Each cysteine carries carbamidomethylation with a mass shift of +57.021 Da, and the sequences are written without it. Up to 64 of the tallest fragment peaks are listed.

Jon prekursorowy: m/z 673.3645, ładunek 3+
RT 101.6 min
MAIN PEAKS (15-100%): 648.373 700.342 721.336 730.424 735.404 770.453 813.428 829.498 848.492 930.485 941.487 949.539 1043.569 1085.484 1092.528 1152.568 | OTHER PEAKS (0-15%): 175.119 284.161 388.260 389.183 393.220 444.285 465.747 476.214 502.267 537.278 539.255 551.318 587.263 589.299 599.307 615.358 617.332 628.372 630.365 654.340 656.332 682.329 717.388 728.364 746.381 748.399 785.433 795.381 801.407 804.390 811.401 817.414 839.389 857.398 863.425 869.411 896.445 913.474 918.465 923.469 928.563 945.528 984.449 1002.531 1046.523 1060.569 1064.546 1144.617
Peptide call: LTAHGGYIQQTISPYQLK
Assignment confidence: 0.99
Competing matches: none
PTMs: none | Formula: C92H144N24O27 | Calculated monoisotopic mass: 2017.0633 Da | Mass error: +4.2 ppm | Intensity explained: 40% | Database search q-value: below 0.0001 | Source protein: Putative vivax protein (BN1205_068710, B9PN13) | Location: 53-70 | Species: Toxoplasma gondii | Observed mass: 2017.072 Da | Order not fixed by the main ion series: L1-G6, Q16-K18
Fragment assignments: y3 388.260; y4 551.318; y5 648.373; y6 735.404; y7 848.492; y8 949.539; b6 537.278; b7 700.342; b8 813.428; b9 941.487; y6-H2O 717.388; y9-NH3 1060.569; b7-H2O 682.329; b9-H2O 923.469; a8 785.433; PYQ internal 389.183; SPYQ internal 476.214; PYQL internal 502.267

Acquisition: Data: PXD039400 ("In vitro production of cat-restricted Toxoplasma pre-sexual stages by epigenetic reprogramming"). Organisms in this study: Homo sapiens and Toxoplasma gondii RH. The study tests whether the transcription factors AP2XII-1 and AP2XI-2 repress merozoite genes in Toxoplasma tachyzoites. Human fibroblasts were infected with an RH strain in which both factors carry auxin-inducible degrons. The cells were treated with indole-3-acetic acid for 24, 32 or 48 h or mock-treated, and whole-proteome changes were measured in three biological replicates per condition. The protein sample was treated with trypsin for digestion. The measurements were made on Q Exactive HF.